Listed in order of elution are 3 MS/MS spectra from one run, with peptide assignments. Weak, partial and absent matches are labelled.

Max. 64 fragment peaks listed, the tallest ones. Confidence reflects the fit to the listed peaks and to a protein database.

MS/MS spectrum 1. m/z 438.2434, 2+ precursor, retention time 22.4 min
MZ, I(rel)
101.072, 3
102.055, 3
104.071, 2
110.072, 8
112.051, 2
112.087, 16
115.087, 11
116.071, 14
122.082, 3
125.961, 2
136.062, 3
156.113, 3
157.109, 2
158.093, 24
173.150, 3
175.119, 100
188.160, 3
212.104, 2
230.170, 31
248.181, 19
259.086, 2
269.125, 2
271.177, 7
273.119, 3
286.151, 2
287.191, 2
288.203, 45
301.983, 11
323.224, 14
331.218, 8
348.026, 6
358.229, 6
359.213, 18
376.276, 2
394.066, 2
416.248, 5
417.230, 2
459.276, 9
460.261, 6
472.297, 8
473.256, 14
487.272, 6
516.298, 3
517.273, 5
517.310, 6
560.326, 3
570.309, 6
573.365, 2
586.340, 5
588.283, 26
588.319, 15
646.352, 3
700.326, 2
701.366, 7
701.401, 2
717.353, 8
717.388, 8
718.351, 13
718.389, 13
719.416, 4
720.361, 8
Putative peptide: no reliable match

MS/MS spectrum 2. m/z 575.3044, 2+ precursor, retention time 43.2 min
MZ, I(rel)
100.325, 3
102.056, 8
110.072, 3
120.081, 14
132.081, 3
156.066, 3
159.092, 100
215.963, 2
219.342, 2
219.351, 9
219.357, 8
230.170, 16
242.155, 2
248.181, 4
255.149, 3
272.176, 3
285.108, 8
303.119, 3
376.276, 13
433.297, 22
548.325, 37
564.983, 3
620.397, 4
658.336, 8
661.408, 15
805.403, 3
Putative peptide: [Acetyl]-MQVAMNGK[TMT6plex]
Confidence: very low
Identified fragments: intact tag = 230.170, y(1) = 376.276, y(2) = 433.297

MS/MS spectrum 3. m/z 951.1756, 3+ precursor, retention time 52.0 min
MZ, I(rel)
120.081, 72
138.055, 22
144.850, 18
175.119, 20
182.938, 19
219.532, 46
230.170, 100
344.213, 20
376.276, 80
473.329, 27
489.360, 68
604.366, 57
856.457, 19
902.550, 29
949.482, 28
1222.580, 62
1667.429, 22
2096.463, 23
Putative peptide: not identified

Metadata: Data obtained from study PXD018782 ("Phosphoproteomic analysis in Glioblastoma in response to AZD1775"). The sample material stems from Homo sapiens. Proteins were proteolysed with trypsin. The technique used to fragment the peptides was HCD.